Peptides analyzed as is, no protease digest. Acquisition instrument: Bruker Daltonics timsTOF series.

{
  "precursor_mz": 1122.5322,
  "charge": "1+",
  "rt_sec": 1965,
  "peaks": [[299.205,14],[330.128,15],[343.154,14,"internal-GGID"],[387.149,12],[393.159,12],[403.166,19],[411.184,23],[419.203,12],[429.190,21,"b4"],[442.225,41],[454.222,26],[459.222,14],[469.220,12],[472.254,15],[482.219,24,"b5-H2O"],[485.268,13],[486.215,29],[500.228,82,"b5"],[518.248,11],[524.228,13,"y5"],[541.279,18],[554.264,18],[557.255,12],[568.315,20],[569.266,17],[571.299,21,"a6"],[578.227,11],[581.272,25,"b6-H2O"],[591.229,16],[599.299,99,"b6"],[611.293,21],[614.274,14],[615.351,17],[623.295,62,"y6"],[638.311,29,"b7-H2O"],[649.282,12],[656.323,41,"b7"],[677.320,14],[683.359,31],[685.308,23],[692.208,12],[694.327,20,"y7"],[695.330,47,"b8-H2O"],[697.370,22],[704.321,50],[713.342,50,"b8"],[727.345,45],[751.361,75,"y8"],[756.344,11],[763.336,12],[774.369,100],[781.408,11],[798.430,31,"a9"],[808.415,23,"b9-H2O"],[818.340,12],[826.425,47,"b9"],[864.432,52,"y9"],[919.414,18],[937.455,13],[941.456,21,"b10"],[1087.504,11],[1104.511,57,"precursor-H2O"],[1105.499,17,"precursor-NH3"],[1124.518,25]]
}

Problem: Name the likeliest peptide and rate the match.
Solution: EEIGAVGGIDY - 0.99
Likely co-fragmented peptide: GEYPSGINTW, charge 1, m/z 1123.50; its peaks: b6 591.23; y6 677.32; b7 704.32; y7 774.37; b9 919.41